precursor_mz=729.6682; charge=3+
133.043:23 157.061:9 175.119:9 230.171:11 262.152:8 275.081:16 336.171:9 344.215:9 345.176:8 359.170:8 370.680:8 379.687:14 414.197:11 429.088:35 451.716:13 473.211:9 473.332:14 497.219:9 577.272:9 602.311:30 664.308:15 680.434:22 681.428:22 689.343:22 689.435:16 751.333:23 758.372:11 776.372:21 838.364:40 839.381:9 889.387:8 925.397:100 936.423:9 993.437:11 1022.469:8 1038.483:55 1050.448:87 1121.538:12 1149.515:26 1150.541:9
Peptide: [+229.1629]-NSGNSSC[+57.0215]GGVISSSSSNNSR
P(correct): 99%
Molecular formula: C79[13C]4H140N29[15N]O37S
Intensity explained: 69%
Bond coverage: 14 of 19
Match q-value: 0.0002
Taxon: Rattus norvegicus
What each peak is: imm. C(cam) at 133.043, y1 at 175.119, cleaved tag at 230.171, y2 at 262.152, int C[+57.0215]GG at 275.081, b1 at 344.215, y3-NH3 at 359.170, y4-NH3 at 473.211, y5 at 577.272, b4 at 602.311, y6 at 664.308, b5 at 689.343, y7 at 751.333, b6-H2O at 758.372, b6 at 776.372, y8 at 838.364, y9 at 925.397, b8 at 993.437, y10 at 1038.483, b9 at 1050.448, b10 at 1149.515

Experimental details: Organism of origin: Rattus norvegicus. Enzyme: trypsin. Data acquired on LTQ Orbitrap Elite.